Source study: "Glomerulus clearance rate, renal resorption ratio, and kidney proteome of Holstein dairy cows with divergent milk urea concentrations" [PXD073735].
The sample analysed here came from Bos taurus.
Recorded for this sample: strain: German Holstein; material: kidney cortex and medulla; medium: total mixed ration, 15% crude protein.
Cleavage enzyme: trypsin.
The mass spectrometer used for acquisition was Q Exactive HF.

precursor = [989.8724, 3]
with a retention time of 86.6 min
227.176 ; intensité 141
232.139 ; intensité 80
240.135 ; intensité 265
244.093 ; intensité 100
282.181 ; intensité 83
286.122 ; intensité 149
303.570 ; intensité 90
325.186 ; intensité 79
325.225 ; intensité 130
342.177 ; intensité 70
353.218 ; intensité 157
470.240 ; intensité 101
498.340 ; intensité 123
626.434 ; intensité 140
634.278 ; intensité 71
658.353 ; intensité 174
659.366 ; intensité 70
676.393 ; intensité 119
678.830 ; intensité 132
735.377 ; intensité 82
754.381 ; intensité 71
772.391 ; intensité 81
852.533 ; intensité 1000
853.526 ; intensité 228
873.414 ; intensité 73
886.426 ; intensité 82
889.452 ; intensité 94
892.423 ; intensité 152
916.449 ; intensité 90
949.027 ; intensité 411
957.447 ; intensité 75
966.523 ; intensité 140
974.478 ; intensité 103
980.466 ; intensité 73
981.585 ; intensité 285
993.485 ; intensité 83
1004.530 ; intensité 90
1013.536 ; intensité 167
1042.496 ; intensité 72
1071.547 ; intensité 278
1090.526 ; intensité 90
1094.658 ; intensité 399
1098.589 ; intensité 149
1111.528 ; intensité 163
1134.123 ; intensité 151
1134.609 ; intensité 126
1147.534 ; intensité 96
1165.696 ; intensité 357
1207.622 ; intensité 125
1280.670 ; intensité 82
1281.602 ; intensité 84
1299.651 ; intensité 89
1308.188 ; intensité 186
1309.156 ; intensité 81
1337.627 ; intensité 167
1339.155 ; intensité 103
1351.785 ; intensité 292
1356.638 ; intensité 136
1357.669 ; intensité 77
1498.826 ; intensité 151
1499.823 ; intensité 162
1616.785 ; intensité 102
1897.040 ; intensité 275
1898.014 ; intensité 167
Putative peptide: APALGGSFAGLEPMGLFWALEPEKPLLR
Certainty: 90%
Next best: none
Modifications: none | Formula: C140H215N33O36S | Organism: Bos taurus | Observed mass: 2966.595 Da | Residues whose order the peaks leave open: A1-A3, G5-F8, G10-L11, P13-M14, P22-E23, P25-R28
Labelled peaks:
227.176 ; intensité 141 (int. LL)
232.139 ; intensité 80 (unknown)
240.135 ; intensité 265 (b3)
244.093 ; intensité 100 (unknown)
282.181 ; intensité 83 (int. PAL)
286.122 ; intensité 149 (int. PMG)
303.570 ; intensité 90 (unknown)
325.186 ; intensité 79 (unknown)
325.225 ; intensité 130 (a4)
342.177 ; intensité 70 (unknown)
353.218 ; intensité 157 (b4)
470.240 ; intensité 101 (unknown)
498.340 ; intensité 123 (y4)
626.434 ; intensité 140 (y5)
634.278 ; intensité 71 (unknown)
658.353 ; intensité 174 (unknown)
659.366 ; intensité 70 (unknown)
676.393 ; intensité 119 (y11 2+)
678.830 ; intensité 132 (unknown)
735.377 ; intensité 82 (unknown)
754.381 ; intensité 71 (b9-H2O)
772.391 ; intensité 81 (b9)
852.533 ; intensité 1000 (y7)
853.526 ; intensité 228 (unknown)
873.414 ; intensité 73 (unknown)
886.426 ; intensité 82 (unknown)
889.452 ; intensité 94 (unknown)
892.423 ; intensité 152 (unknown)
916.449 ; intensité 90 (unknown)
949.027 ; intensité 411 (y16 2+)
957.447 ; intensité 75 (unknown)
966.523 ; intensité 140 (unknown)
974.478 ; intensité 103 (unknown)
980.466 ; intensité 73 (unknown)
981.585 ; intensité 285 (y8)
993.485 ; intensité 83 (unknown)
1004.530 ; intensité 90 (y17-H2O 2+)
1013.536 ; intensité 167 (y17 2+)
1042.496 ; intensité 72 (unknown)
1071.547 ; intensité 278 (b12)
1090.526 ; intensité 90 (unknown)
1094.658 ; intensité 399 (y9)
1098.589 ; intensité 149 (y19 2+)
1111.528 ; intensité 163 (unknown)
1134.123 ; intensité 151 (y20 2+)
1134.609 ; intensité 126 (unknown)
1147.534 ; intensité 96 (unknown)
1165.696 ; intensité 357 (y10)
1207.622 ; intensité 125 (unknown)
1280.670 ; intensité 82 (unknown)
1281.602 ; intensité 84 (unknown)
1299.651 ; intensité 89 (b14)
1308.188 ; intensité 186 (y24 2+)
1309.156 ; intensité 81 (unknown)
1337.627 ; intensité 167 (unknown)
1339.155 ; intensité 103 (unknown)
1351.785 ; intensité 292 (y11)
1356.638 ; intensité 136 (b15)
1357.669 ; intensité 77 (unknown)
1498.826 ; intensité 151 (y12)
1499.823 ; intensité 162 (y12 isotope)
1616.785 ; intensité 102 (b17)
1897.040 ; intensité 275 (y16)
1898.014 ; intensité 167 (unknown)